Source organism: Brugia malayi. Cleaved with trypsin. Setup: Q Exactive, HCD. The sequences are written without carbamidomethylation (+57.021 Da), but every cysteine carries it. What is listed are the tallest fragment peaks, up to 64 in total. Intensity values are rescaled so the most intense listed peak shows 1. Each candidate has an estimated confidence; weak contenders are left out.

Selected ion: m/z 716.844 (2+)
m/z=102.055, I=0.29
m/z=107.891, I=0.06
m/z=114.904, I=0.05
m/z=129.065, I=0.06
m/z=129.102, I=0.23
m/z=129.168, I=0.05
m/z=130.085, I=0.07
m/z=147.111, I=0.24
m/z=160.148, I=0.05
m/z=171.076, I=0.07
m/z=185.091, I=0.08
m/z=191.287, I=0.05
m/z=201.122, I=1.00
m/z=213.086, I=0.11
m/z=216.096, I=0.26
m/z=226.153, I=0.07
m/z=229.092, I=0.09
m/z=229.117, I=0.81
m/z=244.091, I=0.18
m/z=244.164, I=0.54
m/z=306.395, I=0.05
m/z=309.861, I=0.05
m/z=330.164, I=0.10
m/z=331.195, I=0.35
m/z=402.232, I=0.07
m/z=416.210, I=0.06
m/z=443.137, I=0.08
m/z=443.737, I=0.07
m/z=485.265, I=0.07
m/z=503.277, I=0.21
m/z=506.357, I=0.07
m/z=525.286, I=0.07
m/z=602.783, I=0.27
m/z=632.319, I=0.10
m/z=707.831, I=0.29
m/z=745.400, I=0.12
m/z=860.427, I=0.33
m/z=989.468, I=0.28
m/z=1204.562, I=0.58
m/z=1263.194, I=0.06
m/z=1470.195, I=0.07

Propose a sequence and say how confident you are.
VETNEDLETASPK
How sure: very strong

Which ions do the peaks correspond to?
147.111 y1 | 244.164 y2 | 331.195 y3 | 402.232 y4 | 503.277 y5 | 632.319 y6 | 745.400 y7 | 860.427 y8 | 989.468 y9 | 1204.562 y11 | 602.783 y11++ | 229.117 b2 | 330.164 b3 | 129.102 y1-H2O | 130.085 y1-NH3 | 226.153 y2-H2O | 485.265 y5-H2O | 201.122 a2 | 707.831 prec-H2O++ | 185.091 SP internal | 216.096 TN internal | 244.091 NE internal | 102.055 imm(E)